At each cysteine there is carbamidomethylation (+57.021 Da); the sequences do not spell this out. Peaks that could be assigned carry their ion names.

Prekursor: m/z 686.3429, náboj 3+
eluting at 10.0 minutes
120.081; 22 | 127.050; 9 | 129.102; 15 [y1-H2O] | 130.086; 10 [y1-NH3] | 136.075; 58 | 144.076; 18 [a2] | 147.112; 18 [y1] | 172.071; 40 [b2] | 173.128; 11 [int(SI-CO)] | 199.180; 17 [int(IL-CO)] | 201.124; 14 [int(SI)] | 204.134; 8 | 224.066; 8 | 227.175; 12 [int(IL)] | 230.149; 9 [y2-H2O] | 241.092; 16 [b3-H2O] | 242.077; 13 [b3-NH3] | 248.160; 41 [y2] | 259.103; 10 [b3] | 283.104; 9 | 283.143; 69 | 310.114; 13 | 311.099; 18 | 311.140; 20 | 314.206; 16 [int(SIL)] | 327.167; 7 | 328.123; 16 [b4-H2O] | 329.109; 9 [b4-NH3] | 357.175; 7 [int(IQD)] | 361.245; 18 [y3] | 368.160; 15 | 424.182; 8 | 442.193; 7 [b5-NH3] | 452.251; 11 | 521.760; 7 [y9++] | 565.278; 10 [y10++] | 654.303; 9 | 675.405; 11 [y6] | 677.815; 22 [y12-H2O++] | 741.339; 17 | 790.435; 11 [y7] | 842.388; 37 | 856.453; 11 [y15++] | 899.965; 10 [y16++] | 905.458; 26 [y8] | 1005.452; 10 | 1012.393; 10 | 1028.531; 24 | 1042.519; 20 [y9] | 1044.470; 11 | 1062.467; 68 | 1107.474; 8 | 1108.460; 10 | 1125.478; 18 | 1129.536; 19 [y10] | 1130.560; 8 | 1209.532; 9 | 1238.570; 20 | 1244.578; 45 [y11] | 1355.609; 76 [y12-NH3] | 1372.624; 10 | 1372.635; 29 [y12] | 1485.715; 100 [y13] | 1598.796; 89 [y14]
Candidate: NGSSILIQDSHDDNSLLTK - very strong, 99%
Monoisotopic mass: 2056.0073 Da | Precursor error: -0.2 ppm | Observed mass: 2056.007 Da | Stretches of unproven order: N1-G2, N14-L16

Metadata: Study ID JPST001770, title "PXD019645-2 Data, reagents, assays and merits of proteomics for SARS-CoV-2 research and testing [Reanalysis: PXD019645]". Enzyme: trypsin. Instrument: Orbitrap Fusion Lumos.